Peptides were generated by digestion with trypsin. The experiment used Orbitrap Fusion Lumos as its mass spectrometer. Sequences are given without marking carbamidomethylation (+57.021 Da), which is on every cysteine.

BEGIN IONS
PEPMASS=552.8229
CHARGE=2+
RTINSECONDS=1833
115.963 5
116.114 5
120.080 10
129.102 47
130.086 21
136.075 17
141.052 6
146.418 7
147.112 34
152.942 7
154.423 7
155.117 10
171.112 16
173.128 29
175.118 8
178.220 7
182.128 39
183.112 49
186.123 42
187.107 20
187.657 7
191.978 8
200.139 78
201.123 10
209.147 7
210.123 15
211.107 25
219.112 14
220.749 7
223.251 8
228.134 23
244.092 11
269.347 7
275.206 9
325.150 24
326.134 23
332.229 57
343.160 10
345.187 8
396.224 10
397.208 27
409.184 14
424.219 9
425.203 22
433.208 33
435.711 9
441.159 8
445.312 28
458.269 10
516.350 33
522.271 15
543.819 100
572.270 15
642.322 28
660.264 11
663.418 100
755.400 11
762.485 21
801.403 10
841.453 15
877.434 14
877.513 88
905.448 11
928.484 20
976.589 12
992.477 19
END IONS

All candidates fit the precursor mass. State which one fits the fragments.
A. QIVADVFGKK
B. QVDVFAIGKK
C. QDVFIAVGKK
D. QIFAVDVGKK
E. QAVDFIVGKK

Answer: B
b and y ions matched to peaks: 4 for A, 11 for B, 7 for C, 4 for D and 4 for E.

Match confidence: firm
Annotated peaks:
543.82  parent-H2O^2
663.42  y6
877.51  y8
200.14  a2
332.23  y3
129.10  y1-H2O
186.12  int GK
147.11  y1
516.35  y5
433.21  int DVFA
642.32  b6-H2O
445.31  y4
211.11  b2-NH3
325.15  b3-H2O
228.13  b2
326.13  b3-NH3
425.20  b4-NH3
762.49  y7
130.09  y1-NH3
171.11  int IG
210.12  b2-H2O
572.27  b5-NH3
219.11  int FA
976.59  y9
755.40  b7-H2O
120.08  immonium F
343.16  b3
275.21  y2
424.22  b4-H2O